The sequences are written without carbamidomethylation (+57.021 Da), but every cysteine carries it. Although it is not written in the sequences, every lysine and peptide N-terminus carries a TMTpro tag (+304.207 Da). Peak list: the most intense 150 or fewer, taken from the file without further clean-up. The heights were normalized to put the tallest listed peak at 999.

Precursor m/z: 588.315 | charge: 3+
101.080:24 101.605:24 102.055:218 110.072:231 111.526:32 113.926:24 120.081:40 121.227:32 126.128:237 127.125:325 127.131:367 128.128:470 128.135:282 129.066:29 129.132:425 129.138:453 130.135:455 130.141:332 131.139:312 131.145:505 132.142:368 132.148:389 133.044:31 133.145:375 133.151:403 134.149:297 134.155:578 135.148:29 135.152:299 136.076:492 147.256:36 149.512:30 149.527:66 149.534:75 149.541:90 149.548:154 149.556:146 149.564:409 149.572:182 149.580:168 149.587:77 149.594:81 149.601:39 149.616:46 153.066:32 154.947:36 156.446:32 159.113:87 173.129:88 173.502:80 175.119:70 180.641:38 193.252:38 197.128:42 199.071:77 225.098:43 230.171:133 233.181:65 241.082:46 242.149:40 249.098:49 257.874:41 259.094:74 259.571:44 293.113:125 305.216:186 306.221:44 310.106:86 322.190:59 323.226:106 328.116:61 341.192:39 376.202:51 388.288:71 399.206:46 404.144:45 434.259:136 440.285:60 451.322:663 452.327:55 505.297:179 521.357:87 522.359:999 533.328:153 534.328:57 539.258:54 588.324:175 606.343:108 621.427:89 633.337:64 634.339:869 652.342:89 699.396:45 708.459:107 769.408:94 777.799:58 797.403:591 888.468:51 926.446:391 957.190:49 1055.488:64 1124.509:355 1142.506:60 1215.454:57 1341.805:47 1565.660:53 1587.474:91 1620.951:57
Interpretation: EAEYEESVAK - 99%
Modified residues: only the fixed ones; Bond coverage: 9 of 9; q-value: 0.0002; Species: Mus musculus; Stretches of unproven order: none
Marked peaks: y1 451.322, y2 522.359, y3 621.427, y4 708.459, b1 434.259, b2 505.297, b3 634.339, b4 797.403, b5 926.446, b6 1055.488, b7-H2O 1124.509, a3 606.343, a4 769.408, int EE-H2O 241.082, int EE 259.094, int EY 293.113, imm(E) 102.055, imm(Y) 136.076, intact tag 305.216, tag reporter 126.128, tag reporter 127.125, tag reporter 127.131, tag reporter 128.128, tag reporter 128.135, tag reporter 129.132, tag reporter 129.138, tag reporter 130.135, tag reporter 130.141, tag reporter 131.139, tag reporter 131.145, tag reporter 132.142, tag reporter 132.148, tag reporter 133.145, tag reporter 133.151, tag reporter 134.149, tag reporter 134.155, tag reporter 135.148, tag reporter 135.152, intact tag isotope 306.221, y1 isotope 452.327

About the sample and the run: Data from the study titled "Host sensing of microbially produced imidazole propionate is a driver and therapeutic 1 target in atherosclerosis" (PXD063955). Organism of origin: Mus musculus. Protein cleavage by trypsin. Data were collected with HCD fragmentation on Orbitrap Fusion.